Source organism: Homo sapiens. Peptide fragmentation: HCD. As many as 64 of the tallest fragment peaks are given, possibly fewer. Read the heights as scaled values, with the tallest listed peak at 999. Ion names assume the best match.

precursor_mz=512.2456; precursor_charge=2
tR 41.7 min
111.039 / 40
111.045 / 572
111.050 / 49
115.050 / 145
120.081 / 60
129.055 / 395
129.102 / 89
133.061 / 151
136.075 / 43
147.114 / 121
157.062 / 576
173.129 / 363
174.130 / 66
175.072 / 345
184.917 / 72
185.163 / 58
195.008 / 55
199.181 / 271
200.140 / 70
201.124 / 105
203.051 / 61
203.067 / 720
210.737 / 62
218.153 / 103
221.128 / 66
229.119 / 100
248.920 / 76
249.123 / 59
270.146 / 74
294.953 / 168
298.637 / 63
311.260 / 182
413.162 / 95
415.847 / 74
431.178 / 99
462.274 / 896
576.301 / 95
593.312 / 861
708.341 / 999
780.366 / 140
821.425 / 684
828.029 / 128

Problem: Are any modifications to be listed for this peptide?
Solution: None to report.

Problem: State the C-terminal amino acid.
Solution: Lysine, written K.

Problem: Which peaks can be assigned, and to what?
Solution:
  147.114 y1
  218.153 y2
  462.274 y4
  593.312 y5
  708.341 y6
  821.425 y7
  203.067 b2
  431.178 b4
  129.102 y1-H2O
  200.140 y2-H2O
  201.124 y2-NH3
  413.162 b4-H2O
  175.072 a2
  229.119 internal DL
  120.081 Imm-F

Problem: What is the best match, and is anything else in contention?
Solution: SDLDMPFAK
Certainty: confident, 99%
Could also be: none

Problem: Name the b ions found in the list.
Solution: b2 and b4.

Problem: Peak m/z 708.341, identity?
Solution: The peak at m/z 708.341 is y6: the last 6 residues (DMPFAK), charge 1+.

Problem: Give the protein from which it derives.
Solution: Liprin-beta-1 (PPFIBP1, Q86W92), residues 638 to 646.

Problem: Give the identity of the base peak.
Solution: That peak, m/z 708.341, is y6: the last 6 residues (DMPFAK), charge 1+.